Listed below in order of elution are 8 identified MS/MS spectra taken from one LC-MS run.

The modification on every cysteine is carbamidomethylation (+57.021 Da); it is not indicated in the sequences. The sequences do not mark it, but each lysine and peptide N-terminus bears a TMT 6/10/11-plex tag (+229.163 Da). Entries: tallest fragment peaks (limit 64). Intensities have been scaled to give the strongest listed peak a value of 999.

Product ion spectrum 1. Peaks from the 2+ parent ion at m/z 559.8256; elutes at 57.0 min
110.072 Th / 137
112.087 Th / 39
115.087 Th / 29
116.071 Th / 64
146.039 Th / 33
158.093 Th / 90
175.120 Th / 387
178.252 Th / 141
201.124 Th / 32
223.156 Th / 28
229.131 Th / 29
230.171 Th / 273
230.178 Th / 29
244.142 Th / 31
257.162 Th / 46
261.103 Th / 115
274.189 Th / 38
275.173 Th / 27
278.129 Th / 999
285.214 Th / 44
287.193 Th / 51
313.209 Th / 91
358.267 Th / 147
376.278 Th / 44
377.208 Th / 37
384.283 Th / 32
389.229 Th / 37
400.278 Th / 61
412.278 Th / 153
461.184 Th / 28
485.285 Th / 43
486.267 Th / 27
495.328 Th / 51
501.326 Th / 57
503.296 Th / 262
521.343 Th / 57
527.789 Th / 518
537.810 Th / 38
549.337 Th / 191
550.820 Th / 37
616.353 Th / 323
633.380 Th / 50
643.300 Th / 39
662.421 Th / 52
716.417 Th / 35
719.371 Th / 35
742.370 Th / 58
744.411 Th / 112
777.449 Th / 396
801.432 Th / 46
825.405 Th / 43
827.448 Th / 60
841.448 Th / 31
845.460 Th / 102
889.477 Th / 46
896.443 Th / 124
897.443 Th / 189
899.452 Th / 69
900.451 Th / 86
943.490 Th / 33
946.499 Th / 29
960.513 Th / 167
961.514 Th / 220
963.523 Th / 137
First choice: GLTDQTVR, very high
Molecular formula: C44[13C]4H84N13[15N]O16
Monoisotopic mass: 1117.6294 Da
Source protein: Glycosyl transferase family 2 (Dhaf_4474, B8FWH8)
Peaks accounted for:
- 175.120: y(1)
- 616.353: b(4)
- 230.171: cleaved tag
- 503.296: y(4)
- 744.411: b(5)
- 845.460: b(6)
- 158.093: y(1)-NH3
- 400.278: b(2)
- 827.448: b(6)-H2O
- 501.326: b(3)
- 287.193: b(1)
- 257.162: y(2)-NH3
- 485.285: y(4)-H2O
- 112.087: imm. R-NH3
- 274.189: y(2)
- 550.820: precursor-H2O 2+
- 716.417: a(5)
- 719.371: y(6)
- 486.267: y(4)-NH3

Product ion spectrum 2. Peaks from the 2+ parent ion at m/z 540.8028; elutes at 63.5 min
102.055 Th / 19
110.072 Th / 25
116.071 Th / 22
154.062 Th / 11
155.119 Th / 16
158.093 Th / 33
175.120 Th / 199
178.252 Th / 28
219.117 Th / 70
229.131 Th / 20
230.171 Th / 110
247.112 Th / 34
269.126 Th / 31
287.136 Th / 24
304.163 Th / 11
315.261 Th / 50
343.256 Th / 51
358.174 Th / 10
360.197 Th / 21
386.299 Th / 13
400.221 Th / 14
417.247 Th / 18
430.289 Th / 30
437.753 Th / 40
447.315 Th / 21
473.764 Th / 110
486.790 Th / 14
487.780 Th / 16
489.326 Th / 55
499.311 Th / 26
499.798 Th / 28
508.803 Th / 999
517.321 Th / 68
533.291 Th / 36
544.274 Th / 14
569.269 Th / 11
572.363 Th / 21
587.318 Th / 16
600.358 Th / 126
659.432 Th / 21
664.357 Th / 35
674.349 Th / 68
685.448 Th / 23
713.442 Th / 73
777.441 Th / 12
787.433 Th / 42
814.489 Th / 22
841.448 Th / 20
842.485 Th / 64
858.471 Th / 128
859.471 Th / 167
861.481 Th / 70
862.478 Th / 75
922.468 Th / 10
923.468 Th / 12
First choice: LSSM[Oxidation]LER, very high
Molecular formula: C42[13C]4H82N11[15N]O15S
Monoisotopic mass: 1079.5848 Da
Source protein: Protein translocase subunit SecA (secA, Q24MT3)
Peaks accounted for:
- 508.803: precursor-CH4SO 2+
- 175.120: y(1)
- 600.358: b(4)-CH4SO
- 230.171: cleaved tag
- 713.442: b(5)-CH4SO
- 517.321: b(3)
- 674.349: y(6)-CH4SO
- 842.485: b(6)-CH4SO
- 489.326: a(3)
- 343.256: b(1)
- 315.261: a(1)
- 664.357: b(4)
- 158.093: y(1)-NH3
- 430.289: b(2)
- 499.311: b(3)-H2O
- 287.136: y(2)-NH3
- 102.055: imm. E
- 417.247: y(3)
- 587.318: y(5)-CH4SO
- 400.221: y(3)-NH3
- 777.441: b(5)
- 304.163: y(2)

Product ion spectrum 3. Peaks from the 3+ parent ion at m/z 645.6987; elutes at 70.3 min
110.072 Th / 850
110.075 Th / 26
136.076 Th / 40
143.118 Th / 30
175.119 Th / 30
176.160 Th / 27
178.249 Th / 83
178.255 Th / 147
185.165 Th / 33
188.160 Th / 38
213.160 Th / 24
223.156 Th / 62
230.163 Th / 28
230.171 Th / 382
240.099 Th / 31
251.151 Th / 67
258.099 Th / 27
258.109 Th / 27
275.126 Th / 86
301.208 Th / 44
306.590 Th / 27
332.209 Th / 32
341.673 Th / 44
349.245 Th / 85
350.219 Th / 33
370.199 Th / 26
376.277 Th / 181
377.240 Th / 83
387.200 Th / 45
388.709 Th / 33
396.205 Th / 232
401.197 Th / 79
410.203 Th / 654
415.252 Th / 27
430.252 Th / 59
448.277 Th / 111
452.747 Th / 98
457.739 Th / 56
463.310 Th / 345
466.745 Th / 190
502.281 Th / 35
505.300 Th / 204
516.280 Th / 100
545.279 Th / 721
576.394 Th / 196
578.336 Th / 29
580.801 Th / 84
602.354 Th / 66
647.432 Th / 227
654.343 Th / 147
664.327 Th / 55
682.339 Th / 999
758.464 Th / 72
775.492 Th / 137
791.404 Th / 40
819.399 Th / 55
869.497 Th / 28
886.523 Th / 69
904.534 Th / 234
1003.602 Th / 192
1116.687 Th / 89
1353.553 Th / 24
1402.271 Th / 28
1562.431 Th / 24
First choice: AEDHHLVEQALSK, very high
Molecular formula: C79[13C]8H141N21[15N]2O26
Monoisotopic mass: 1934.0627 Da
Source protein: ABC transporter related (Dhaf_2999, B8FYU9)
Peaks accounted for:
- 682.339: b(4)
- 110.072: imm. H
- 545.279: b(3)
- 410.203: b(5) 2+
- 230.171: cleaved tag
- 463.310: y(2)
- 904.534: y(6)
- 647.432: y(4)
- 576.394: y(3)
- 1003.602: y(7)
- 466.745: b(6) 2+
- 376.277: y(1)
- 654.343: a(4)
- 775.492: y(5)
- 516.280: b(7) 2+
- 1116.687: y(8)
- 275.126: internal HH
- 580.801: b(8) 2+
- 401.197: b(5)-H2O 2+
- 758.464: y(5)-NH3
- 886.523: y(6)-H2O
- 251.151: internal HL
- 223.156: y(2)-H2O 2+
- 430.252: b(2)
- 457.739: b(6)-H2O 2+
- 819.399: b(5)
- 664.327: b(4)-H2O
- 301.208: b(1)
- 341.673: b(4) 2+
- 791.404: a(5)
- 350.219: internal HLV
- 185.165: internal LV-CO
- 240.099: internal EQ-H2O
- 258.109: internal EQ
- 213.160: internal LV

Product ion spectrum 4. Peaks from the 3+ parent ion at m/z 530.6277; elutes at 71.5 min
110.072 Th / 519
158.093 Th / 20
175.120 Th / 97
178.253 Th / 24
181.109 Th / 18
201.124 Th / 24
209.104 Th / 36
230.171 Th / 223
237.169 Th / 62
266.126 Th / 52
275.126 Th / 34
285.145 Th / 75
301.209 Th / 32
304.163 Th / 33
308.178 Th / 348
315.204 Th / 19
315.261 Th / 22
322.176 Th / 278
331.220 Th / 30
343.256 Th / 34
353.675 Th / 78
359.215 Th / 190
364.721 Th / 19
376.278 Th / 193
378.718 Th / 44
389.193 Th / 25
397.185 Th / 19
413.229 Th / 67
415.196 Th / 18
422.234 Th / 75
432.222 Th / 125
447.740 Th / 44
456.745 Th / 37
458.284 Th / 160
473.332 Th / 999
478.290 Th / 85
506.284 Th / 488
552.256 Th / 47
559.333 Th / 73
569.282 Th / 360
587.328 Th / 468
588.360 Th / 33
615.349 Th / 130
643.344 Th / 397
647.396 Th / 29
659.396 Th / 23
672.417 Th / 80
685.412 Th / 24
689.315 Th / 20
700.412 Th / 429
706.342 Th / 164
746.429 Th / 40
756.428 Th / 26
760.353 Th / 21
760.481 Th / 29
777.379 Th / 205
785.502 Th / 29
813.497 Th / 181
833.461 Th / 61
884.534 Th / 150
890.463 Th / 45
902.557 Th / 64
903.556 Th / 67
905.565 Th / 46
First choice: IDELIAHHQER, very high
Molecular formula: C66[13C]4H113N20[15N]O21
Monoisotopic mass: 1588.8524 Da
Source protein: Beta-lactamase domain protein (Dhaf_1013, B8FYI6)
Peaks accounted for:
- 110.072: imm. H
- 587.328: b(3)
- 700.412: b(4)
- 569.282: y(4)
- 230.171: cleaved tag
- 777.379: y(6)
- 813.497: b(5)
- 706.342: y(5)
- 458.284: b(2)
- 884.534: b(6)
- 432.222: y(3)
- 175.120: y(1)
- 672.417: a(4)
- 353.675: y(5) 2+
- 285.145: y(4) 2+
- 559.333: a(3)
- 266.126: internal HQ
- 552.256: y(4)-NH3
- 890.463: y(7)
- 209.104: internal AH
- 275.126: internal HH
- 343.256: b(1)
- 304.163: y(2)
- 785.502: a(5)
- 389.193: y(6) 2+
- 315.261: a(1)
- 760.353: y(6)-NH3
- 689.315: y(5)-NH3
- 158.093: y(1)-NH3
- 415.196: y(3)-NH3
- 181.109: internal AH-CO
Probable co-eluting peptide: EFHLSSADPK [z=3] - y(1) 376.278, y(2) 473.332, b(2) 506.284, y(3) 588.360, b(3) 643.344, y(4) 659.396, y(5) 746.429, b(4) 756.428, y(6) 833.461

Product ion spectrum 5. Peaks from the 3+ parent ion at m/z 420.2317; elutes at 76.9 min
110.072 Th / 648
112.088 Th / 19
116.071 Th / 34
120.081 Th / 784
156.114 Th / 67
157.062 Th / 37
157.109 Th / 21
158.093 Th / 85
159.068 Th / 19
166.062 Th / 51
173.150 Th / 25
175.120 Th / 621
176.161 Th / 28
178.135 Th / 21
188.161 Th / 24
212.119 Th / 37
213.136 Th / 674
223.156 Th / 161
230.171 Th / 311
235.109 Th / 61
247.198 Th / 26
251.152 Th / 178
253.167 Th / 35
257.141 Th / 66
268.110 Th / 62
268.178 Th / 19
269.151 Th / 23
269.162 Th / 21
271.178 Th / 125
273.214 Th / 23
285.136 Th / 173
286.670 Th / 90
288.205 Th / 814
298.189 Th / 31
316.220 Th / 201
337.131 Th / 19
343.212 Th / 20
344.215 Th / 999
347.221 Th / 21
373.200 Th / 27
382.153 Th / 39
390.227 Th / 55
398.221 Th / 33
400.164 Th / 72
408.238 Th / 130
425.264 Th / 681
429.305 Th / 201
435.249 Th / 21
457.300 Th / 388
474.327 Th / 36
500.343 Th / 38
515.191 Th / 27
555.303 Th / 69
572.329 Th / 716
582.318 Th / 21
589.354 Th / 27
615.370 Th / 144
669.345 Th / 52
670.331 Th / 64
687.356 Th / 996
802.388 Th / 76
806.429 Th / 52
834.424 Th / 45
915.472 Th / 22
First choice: NLDDFHLR, very high
Molecular formula: C53[13C]4H88N15[15N]O16
Monoisotopic mass: 1257.6669 Da
Source protein: Metal dependent phosphohydrolase (Dhaf_3058, B8G020)
Peaks accounted for:
- 344.215: b(1)
- 687.356: b(4)
- 288.205: y(2)
- 120.081: imm. F
- 572.329: b(3)
- 425.264: y(3)
- 213.136: y(3) 2+
- 110.072: imm. H
- 175.120: y(1)
- 457.300: b(2)
- 230.171: cleaved tag
- 316.220: a(1)
- 429.305: a(2)
- 251.152: internal HL
- 285.136: internal FH
- 223.156: internal HL-CO
- 408.238: y(3)-NH3
- 271.178: y(2)-NH3
- 286.670: y(4) 2+
- 158.093: y(1)-NH3
- 802.388: y(6)
- 400.164: internal DFH
- 555.303: b(3)-NH3
- 257.141: internal FH-CO
- 670.331: b(4)-NH3
- 669.345: b(4)-H2O
- 806.429: a(5)
- 834.424: b(5)
- 398.221: internal FHL
- 515.191: internal DDFH
- 915.472: y(7)
- 157.109: y(1)-H2O
- 112.088: imm. R-NH3

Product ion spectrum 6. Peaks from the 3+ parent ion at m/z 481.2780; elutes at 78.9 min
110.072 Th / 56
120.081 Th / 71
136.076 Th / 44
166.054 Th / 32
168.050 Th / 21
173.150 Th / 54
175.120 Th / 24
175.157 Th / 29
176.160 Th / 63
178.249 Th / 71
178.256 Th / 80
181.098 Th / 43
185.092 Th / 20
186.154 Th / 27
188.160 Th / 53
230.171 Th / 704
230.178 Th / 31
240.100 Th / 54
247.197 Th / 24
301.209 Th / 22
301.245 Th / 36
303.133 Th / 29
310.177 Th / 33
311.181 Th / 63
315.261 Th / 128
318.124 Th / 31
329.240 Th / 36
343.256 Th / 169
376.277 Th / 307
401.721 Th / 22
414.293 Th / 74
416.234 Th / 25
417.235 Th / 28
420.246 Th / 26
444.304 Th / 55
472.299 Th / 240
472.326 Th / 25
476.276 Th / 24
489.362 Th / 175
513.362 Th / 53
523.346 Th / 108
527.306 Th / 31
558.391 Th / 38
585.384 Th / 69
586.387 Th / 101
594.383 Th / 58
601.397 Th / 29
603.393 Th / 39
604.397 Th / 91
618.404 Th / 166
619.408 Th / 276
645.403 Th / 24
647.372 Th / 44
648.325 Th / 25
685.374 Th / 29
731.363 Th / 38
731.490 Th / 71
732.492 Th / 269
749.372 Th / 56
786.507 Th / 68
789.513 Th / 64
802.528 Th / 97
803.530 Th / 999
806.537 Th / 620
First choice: VM[Oxidation]DGTVAFK, high
Molecular formula: C59[13C]8H110N12[15N]2O18S
Monoisotopic mass: 1440.8052 Da
Source protein: ATP synthase subunit delta (atpH, B8FZ37)
Peaks accounted for:
- 230.171: cleaved tag
- 376.277: y(1)
- 523.346: y(2)
- 120.081: imm. F
- 594.383: y(3)
- 749.372: b(5)
- 731.363: b(5)-H2O
- 301.245: a(1)
- 329.240: b(1)
- 527.306: b(3)-CH4SO
- 685.374: b(5)-CH4SO
- 648.325: b(4)
- 476.276: b(2)

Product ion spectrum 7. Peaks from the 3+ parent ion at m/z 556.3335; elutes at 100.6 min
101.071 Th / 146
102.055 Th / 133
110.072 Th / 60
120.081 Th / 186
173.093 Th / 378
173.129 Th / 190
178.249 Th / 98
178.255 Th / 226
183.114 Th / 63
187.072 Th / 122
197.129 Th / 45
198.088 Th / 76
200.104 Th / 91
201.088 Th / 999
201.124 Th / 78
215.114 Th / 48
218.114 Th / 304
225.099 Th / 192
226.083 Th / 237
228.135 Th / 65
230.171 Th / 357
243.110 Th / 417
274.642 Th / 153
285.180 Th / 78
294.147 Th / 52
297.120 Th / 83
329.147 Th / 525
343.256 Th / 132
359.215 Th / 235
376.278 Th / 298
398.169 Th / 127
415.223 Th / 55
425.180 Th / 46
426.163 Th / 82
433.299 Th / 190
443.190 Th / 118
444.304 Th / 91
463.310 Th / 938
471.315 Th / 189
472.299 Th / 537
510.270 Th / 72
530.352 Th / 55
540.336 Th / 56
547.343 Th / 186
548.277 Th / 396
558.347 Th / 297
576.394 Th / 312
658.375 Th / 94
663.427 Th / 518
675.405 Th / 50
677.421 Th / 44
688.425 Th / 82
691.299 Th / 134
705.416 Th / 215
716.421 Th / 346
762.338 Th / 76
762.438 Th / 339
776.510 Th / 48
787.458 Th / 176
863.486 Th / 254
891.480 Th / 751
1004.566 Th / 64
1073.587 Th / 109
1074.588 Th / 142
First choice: LQSFGEISLSK, very high
Molecular formula: C70[13C]8H129N15[15N]2O22
Monoisotopic mass: 1665.9707 Da
Source protein: ATP-dependent RNA helicase CshA (Dhaf_3118, B8G080)
Peaks accounted for:
- 463.310: y(2)
- 891.480: b(6)
- 663.427: y(4)
- 230.171: cleaved tag
- 762.438: b(5)
- 576.394: y(3)
- 376.278: y(1)
- 558.347: b(3)
- 863.486: a(6)
- 705.416: b(4)
- 471.315: b(2)
- 120.081: imm. F
- 101.071: imm. Q
- 1074.588: b(8)-H2O isotope
- 102.055: imm. E
- 343.256: b(1)
- 1073.587: b(8)-H2O
- 1004.566: b(7)
- 540.336: b(3)-H2O
- 530.352: a(3)
- 776.510: y(5)
- 677.421: a(4)

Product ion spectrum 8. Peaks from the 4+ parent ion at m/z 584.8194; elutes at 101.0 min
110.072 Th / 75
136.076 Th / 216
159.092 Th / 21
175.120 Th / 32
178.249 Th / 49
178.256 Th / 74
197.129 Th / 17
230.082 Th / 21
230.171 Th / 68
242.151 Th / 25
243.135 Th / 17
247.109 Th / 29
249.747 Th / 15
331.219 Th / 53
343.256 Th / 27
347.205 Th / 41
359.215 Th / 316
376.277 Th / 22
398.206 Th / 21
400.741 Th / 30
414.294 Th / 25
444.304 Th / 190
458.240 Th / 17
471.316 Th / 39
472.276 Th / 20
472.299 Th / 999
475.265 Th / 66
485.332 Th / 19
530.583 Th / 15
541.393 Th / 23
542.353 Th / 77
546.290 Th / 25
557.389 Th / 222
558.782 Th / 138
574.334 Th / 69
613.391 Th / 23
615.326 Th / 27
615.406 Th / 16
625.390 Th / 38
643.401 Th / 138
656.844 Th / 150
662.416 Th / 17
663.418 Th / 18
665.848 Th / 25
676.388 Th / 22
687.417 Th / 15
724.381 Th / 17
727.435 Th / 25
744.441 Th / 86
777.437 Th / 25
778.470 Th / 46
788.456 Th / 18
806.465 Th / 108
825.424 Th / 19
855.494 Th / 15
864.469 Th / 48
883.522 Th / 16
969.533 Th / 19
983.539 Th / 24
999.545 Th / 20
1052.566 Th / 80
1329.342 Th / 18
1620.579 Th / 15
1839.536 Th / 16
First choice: FDALTSHDITYVGIVQTAR, very high
Molecular formula: C102[13C]4H167N26[15N]O32
Monoisotopic mass: 2335.2375 Da
Source protein: Aconitate hydratase domain protein (Dhaf_1133, B8FZW9)
Peaks accounted for:
- 136.076: imm. Y
- 656.844: b(10)-H2O 2+
- 558.782: b(8) 2+
- 744.441: y(7)
- 110.072: imm. H
- 574.334: y(5)
- 230.171: cleaved tag
- 475.265: y(4)
- 864.469: b(6)
- 347.205: y(3)
- 175.120: y(1)
- 615.326: b(9) 2+
- 665.848: b(10) 2+
- 777.437: b(5)
- 676.388: b(4)
- 825.424: b(13) 2+
- 458.240: y(4)-NH3
- 687.417: y(6)

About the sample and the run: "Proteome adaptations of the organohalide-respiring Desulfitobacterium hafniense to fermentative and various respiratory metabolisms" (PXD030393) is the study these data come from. The material is from Desulfitobacterium hafniense DCB-2. Sample conditions: strain: DCB-2; material: cells; extract: OFF-Gel peptide fraction; fraction: 04. Enzymatic digestion was performed using trypsin. The instrument in this experiment was Orbitrap Fusion Lumos; ions were fragmented by HCD.